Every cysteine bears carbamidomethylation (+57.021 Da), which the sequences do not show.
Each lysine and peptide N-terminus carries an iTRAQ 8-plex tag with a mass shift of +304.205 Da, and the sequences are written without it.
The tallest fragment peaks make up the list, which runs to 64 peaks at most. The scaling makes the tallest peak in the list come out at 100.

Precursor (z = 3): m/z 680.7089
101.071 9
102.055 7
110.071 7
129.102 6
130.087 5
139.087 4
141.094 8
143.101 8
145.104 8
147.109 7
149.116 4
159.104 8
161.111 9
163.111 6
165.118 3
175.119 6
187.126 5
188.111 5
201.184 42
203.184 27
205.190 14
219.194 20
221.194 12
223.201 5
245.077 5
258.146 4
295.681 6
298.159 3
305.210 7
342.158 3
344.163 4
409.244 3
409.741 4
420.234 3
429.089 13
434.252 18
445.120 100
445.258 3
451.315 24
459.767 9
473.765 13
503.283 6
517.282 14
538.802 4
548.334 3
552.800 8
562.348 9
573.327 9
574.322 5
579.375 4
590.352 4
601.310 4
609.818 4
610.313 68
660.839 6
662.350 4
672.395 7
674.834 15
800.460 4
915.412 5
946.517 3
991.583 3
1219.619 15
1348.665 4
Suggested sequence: ERVQESADELQK (near certain, 99%)
Modifications: only the fixed ones; Precursor error: -2.9 ppm; Matched intensity: 38%; Cleavages seen: 10 of 11; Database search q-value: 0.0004; Precursor neutral mass: 2039.105 Da; Residues whose order the peaks leave open: V3-Q4
Peaks accounted for: y(1) +K 451.315, y(2) +Q 579.375, b(1) +E 434.252, b(2) +R 590.352, b(2)++ 295.681, b(4)++ +VQ 409.244, b(5) +E 946.517, b(5)++ 473.765, b(6)++ +S 517.282, b(7)++ +A 552.800, b(8) +D 1219.619, b(8)++ 610.313, b(9) +E 1348.665, b(9)++ 674.834, y(7)-H2O++ 538.802, b(2)-NH3 573.327, b(3)-NH3 672.395, b(4)-NH3 800.460, b(8)-H2O++ 601.310, imm(Q) 101.071, imm(E) 102.055, whole tag 305.210, b(2)-NH3 iso1 574.322

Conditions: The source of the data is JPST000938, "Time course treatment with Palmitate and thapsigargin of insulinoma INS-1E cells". Derived from Rattus rattus. Sample conditions: material: INS-1E insulinoma cells; strain: INS-1E. Digestion was done with trypsin. Fragmentation: HCD; instrument: LTQ Orbitrap Velos.